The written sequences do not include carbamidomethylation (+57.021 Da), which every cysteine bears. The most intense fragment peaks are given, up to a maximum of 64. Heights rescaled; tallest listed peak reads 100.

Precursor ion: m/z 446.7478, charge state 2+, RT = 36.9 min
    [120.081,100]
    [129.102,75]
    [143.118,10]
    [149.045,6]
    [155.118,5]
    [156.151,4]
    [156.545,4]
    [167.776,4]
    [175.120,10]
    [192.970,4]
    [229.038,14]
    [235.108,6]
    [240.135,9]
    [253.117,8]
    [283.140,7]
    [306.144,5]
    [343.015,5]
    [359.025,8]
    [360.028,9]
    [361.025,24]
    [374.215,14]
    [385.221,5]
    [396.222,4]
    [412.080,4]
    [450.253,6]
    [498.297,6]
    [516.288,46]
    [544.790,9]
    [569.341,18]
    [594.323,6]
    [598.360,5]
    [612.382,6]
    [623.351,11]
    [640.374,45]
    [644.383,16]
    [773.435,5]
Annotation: 120.081 is F immonium, 640.374 is b6, 569.341 is b5, 623.351 is b6-NH3, 240.135 is b2-NH3, 253.117 is y2, 498.297 is b4, 235.108 is y2-H2O, 612.382 is a6, 306.144 is y3-H2O, 385.221 is b3
Peptide call: KQQLAAFS (0.99)
Mods: none | Precursor error: -0.4 ppm | Explained intensity: 42% | Organism: Homo sapiens | Precursor neutral mass: 891.481 Da

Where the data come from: Taxonomy: Homo sapiens. Sample details: material: frontal cortex; clinical group: Alzheimer's disease. Proteins were proteolysed with Lys-N. Acquisition: HCD on Orbitrap Eclipse.